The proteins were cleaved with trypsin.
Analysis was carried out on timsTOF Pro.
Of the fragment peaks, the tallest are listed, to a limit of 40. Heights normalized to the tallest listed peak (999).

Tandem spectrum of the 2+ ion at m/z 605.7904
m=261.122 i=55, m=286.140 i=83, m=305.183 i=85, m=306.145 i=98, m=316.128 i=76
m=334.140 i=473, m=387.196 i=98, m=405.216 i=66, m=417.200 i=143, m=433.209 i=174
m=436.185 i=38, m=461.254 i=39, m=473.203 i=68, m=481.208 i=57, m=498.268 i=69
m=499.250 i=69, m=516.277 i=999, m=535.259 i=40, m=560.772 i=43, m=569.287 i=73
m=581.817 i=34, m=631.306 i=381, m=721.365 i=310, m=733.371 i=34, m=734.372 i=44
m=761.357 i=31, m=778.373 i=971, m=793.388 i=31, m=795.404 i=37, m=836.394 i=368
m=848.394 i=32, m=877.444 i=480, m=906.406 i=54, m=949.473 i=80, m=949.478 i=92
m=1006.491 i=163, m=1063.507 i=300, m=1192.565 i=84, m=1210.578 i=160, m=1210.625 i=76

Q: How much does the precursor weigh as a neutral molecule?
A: Multiplying (m/z − 1.00728) by 2 gives a neutral mass of 1209.566 Da.

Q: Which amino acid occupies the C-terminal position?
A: K (lysine).

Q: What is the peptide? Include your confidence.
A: FGEVFDPNTGK
Match confidence: 99%
Other contenders: none found

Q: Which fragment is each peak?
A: 286.140: int GEV; 305.183: y3+; 306.145: a3+; 316.128: b3-H2O+; 334.140: b3+; 405.216: a4+; 433.209: b4+; 498.268: y5-H2O+; 499.250: y5-NH3+; 516.277: y5+; 631.306: y6+; 778.373: y7+; 877.444: y8+; 906.406: b8+; 1006.491: y9+; 1063.507: y10+; 1210.578: prec+